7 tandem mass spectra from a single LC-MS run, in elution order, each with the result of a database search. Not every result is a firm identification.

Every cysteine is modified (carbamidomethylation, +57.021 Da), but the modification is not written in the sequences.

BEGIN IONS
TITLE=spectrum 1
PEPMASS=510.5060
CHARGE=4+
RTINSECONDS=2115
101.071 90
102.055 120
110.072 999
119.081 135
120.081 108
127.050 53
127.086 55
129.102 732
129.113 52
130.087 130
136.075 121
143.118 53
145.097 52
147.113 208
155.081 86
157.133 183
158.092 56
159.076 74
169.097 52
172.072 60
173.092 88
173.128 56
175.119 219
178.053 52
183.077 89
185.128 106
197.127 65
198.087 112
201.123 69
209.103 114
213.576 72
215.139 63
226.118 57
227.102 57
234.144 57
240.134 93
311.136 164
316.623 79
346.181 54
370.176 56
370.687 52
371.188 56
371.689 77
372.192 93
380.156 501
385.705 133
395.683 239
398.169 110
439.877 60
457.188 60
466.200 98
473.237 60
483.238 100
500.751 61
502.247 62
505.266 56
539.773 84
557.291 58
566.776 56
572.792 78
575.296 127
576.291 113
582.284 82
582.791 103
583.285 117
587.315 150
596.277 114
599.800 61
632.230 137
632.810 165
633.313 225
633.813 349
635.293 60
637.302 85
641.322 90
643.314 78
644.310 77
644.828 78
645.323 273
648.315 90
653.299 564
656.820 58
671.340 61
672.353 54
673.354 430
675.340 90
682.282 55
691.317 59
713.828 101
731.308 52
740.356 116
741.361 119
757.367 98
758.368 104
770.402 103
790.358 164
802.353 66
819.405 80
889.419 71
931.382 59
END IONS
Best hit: KGEASFHHALAVHGSYGNR at M+1
Reliability: 0.99
Backbone bonds with an ion: 12 of 18
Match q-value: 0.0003
Identified fragments:
immonium E	102.055
immonium H	110.072
immonium F	120.081
immonium R	129.113
immonium Y	136.075
y1-NH3+	158.092
b2-NH3+	169.097
y1+	175.119
y3+	346.181
b7-H2O++	370.176
y7++	395.683
b5+	473.237
b9++	483.238
b10++	539.773
b11-NH3++	566.776
y11++	572.792
b11++	575.296
y5+	596.277
y12-NH3++	632.810
y12-NH3++ M+1	633.313
y12-NH3++ M+2	633.813
y6-H2O+	635.293
y18+++	637.302
y12++	641.322
y6+	653.299
b7+	757.367
b7+ M+1	758.368
y7+	790.358
y8+	889.419

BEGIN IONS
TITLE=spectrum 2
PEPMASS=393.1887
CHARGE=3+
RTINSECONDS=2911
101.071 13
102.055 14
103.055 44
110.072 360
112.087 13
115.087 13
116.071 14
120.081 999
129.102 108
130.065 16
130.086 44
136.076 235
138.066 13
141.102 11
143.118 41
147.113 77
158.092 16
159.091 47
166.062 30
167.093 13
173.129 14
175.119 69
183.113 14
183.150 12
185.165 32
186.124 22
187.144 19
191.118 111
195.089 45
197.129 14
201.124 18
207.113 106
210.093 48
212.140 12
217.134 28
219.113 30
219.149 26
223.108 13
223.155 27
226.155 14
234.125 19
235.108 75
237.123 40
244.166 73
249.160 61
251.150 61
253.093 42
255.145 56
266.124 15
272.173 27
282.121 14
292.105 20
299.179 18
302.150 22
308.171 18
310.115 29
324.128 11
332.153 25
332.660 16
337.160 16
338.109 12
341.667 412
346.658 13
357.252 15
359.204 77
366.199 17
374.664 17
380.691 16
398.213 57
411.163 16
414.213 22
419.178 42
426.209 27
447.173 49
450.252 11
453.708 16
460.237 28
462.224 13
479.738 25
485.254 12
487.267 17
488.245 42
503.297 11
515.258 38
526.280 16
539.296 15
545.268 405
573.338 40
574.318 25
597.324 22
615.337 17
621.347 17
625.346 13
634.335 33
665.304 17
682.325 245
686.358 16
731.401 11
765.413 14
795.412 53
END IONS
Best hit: HDGHPFGWPK
Reliability: 0.95
Backbone bonds with an ion: 8 of 9
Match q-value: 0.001
Identified fragments:
immonium H	110.072
immonium F	120.081
y1-H2O+	129.102
y1-NH3+	130.086
y1+	147.113
immonium W	159.091
y3-NH3++	207.113
y2-H2O+	226.155
y2+	244.166
b2+	253.093
a3+	282.121
b3-H2O+	292.105
int(PFG)	302.150
b3+	310.115
y6++	366.199
b7++	374.664
a4+	419.178
b4+	447.173
y4+	487.267
y5+	634.335

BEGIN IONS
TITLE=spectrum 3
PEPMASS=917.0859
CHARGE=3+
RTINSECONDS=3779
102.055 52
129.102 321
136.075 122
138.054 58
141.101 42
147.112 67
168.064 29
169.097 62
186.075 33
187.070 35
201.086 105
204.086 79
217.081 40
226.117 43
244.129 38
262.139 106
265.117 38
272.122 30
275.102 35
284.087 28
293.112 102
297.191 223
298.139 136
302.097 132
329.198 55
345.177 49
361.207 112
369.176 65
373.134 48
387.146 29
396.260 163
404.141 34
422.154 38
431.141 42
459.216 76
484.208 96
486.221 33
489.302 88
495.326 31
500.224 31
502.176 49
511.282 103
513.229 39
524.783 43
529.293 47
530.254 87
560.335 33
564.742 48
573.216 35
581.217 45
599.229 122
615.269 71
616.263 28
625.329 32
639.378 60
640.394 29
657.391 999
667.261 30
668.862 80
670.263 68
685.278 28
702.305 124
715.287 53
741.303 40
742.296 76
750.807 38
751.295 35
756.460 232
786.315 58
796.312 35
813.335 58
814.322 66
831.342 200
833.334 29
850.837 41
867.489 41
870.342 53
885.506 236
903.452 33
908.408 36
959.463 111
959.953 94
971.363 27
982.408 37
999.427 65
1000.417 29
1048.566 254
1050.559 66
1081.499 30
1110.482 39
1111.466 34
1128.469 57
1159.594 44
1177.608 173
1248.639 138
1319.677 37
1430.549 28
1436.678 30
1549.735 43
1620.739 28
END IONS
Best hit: TDKNAGDEPAEADDAAEYEVPAKVDK at M+1
Reliability: 0.99
Backbone bonds with an ion: 22 of 25
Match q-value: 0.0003
Identified fragments:
immonium E	102.055
y1-H2O+	129.102
immonium Y	136.075
int(PA-CO)	141.101
y1+	147.112
int(PA)	169.097
int(AD)	187.070
int(AE)	201.086
b2+	217.081
y2-H2O+	244.129
y2+	262.139
int(EY-CO)	265.117
int(AEA)	272.122
int(EY-H2O)	275.102
int(GDE-H2O)	284.087
int(EY)	293.112
int(PAK)	297.191
int(EPA)	298.139
int(GDE)	302.097
y6++	329.198
b3+	345.177
y3+	361.207
int(PAEA)	369.176
int(AGDE)	373.134
int(VPAK)	396.260
int(EYE-H2O)	404.141
int(EYE)	422.154
int(EADD)	431.141
b4+	459.216
y4+	489.302
b10++	500.224
int(PAKVD)	511.282
b5-NH3+	513.229
y9++	524.783
b5+	530.254
y5+	560.335
b11++	564.742
int(PAEADD)	599.229
y6-H2O+	639.378
y6+	657.391
b7-NH3+	685.278
b7+	702.305
b14++	715.287
b15-NH3++	742.296
b15++	750.807
y7+	756.460
b16++	786.315
b8-H2O+	813.335
b8-NH3+	814.322
b8+	831.342
b17++	850.837
y8-H2O+	867.489
y8+	885.506
y18++	959.463
b10-NH3+	982.408
b10+	999.427
y9+	1048.566
y20++	1081.499
b11-H2O+	1110.482
b11-NH3+	1111.466
b11+	1128.469
y10-H2O+	1159.594
y10+	1177.608
y11+	1248.639
y12+	1319.677
y14+	1549.735

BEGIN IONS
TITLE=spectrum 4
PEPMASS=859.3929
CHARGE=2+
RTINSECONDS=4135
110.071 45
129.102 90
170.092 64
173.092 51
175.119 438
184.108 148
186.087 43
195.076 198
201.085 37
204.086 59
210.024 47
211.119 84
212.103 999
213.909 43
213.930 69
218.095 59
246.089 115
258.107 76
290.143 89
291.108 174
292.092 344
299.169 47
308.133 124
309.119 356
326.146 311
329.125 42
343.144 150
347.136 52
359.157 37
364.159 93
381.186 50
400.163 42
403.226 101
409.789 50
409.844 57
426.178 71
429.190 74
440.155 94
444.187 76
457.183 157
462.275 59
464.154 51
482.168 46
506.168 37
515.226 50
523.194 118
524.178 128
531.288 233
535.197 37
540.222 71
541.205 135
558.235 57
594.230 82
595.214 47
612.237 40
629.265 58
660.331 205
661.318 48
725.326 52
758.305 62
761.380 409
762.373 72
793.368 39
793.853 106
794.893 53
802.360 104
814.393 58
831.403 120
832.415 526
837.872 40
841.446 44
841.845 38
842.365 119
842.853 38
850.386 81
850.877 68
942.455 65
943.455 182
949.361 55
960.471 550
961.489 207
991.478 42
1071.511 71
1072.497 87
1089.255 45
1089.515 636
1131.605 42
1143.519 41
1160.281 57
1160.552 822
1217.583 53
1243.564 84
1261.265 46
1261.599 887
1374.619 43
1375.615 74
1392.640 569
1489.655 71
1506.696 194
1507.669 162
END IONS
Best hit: NPNM[Oxidation]TAE[Methyl]QAAEQLDR
Reliability: 0.80
Identified fragments:
y1+	175.119
a2+	184.108
b2-NH3+	195.076
b2+	212.103
y2+	290.143
b3-H2O+	308.133
b3-NH3+	309.119
b3+	326.146
y3+	403.226
y4+	531.288
y5+	660.331
y14-H2O++	793.368
y14-NH3++	793.853
y14++	802.360
parent-H2O++	850.386
parent-NH3++	850.877
y12-H2O+	1374.619
y12-NH3+	1375.615
y12+	1392.640
y13-NH3+	1489.655
y13+	1506.696

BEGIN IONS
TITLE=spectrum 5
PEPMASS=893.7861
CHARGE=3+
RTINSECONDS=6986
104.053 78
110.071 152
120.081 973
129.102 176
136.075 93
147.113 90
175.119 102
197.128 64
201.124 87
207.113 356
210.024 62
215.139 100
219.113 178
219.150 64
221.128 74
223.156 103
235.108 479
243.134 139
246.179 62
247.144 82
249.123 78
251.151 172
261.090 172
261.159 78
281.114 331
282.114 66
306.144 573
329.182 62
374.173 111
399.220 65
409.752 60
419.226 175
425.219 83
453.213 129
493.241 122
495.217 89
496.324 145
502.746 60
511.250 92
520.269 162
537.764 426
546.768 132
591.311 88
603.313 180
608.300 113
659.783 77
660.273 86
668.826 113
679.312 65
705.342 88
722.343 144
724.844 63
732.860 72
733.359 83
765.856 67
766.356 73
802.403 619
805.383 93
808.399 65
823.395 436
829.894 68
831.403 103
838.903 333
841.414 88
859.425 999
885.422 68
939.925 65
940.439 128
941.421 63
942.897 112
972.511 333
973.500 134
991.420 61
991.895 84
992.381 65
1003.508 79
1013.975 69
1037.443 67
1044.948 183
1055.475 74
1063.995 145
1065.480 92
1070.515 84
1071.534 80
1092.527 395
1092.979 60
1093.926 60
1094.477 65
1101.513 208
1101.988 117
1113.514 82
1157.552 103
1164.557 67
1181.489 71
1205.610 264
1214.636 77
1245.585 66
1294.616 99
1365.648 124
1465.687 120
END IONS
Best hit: HIEDINTPTAIMELKIGPNATGSQE
Reliability: 0.90
Backbone bonds with an ion: 10 of 24
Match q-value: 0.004
Identified fragments:
immonium M	104.053
immonium H	110.071
a2+	223.156
b2+	251.151
int(INT)	329.182
int(IME)	374.173
b4+	495.217
b9++	511.250
b10-H2O++	537.764
b10++	546.768
b11++	603.313
b5+	608.300
b12++	668.826
b6+	722.343
b13-NH3++	724.844
b13++	733.359
b7-H2O+	805.383
b7+	823.395
b20-NH3++	1071.534
b10+	1092.527
b11+	1205.610
y12+	1214.636
b13+	1465.687

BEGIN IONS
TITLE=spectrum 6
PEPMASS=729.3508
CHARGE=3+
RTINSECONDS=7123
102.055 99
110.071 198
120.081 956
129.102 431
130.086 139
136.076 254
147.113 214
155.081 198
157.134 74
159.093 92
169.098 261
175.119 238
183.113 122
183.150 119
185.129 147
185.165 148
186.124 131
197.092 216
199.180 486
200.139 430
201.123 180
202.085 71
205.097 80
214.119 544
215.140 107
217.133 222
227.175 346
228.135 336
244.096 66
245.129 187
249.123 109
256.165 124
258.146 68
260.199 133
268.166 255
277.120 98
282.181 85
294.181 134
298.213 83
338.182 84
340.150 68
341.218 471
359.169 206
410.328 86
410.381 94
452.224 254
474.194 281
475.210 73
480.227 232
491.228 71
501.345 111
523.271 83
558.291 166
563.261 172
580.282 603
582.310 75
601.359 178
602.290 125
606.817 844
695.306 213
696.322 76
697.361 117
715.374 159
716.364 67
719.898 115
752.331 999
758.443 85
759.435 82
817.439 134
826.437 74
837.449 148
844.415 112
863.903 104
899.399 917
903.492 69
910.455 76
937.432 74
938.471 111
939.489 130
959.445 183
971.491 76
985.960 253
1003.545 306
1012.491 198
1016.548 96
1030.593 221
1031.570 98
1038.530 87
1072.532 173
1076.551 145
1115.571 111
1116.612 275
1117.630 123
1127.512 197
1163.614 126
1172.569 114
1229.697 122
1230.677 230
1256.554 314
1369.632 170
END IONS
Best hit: VNPFNDKIEDIFGDQGGYR at M+2
Reliability: 0.99
Backbone bonds with an ion: 14 of 18
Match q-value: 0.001
Identified fragments:
immonium E	102.055
immonium F	120.081
immonium Y	136.076
y1+	175.119
a2+	186.124
b2-NH3+	197.092
b2+	214.119
y2+	338.182
int(NPF)	359.169
y4+	452.224
int(PFND)	474.194
y5-NH3+	563.261
y5+	580.282
int(PFNDK)	602.290
y6+	695.306
int(PFNDKI)	715.374
y7+	752.331
y15++	863.903
y8+	899.399
y16++	937.432
y17++	985.960
y9+	1012.491
y10+	1127.512
b10+	1172.569
y11+	1256.554
y12+	1369.632

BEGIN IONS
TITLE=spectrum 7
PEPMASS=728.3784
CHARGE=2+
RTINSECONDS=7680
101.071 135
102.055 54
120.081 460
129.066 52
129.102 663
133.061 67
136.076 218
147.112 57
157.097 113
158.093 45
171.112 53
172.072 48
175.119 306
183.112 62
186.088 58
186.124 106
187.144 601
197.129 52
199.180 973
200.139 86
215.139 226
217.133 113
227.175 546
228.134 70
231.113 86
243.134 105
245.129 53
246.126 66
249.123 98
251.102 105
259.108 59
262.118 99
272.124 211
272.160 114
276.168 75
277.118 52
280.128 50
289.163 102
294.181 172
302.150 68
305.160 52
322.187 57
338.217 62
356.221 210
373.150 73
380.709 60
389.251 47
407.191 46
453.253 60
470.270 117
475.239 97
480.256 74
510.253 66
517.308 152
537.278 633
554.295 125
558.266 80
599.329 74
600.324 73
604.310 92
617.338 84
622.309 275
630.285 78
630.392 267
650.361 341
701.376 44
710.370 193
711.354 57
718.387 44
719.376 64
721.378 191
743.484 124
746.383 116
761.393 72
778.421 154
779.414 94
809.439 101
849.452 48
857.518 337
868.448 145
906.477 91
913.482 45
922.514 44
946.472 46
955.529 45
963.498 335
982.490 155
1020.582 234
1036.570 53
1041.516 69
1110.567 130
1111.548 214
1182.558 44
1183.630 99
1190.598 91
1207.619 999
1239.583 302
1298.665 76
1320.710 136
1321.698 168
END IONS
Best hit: GVDYYNILQLTR at M+1
Reliability: 0.90
Backbone bonds with an ion: 10 of 11
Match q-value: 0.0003
Identified fragments:
immonium Q	101.071
a2+	129.102
immonium Y	136.076
b2+	157.097
y1-NH3+	158.093
y1+	175.119
b3+	272.124
y2+	276.168
y3+	389.251
y4+	517.308
y5+	630.392
parent-NH3++	719.376
y6+	743.484
y7+	857.518
y8+	1020.582
y10+	1298.665

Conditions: The biological material was derived from Dreissena rostriformis bugensis. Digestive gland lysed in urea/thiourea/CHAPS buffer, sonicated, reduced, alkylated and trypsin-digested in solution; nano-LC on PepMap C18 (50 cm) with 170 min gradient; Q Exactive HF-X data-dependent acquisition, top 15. The sample: material: digestive gland. Digest: trypsin. The measurements were made on Q Exactive HF-X.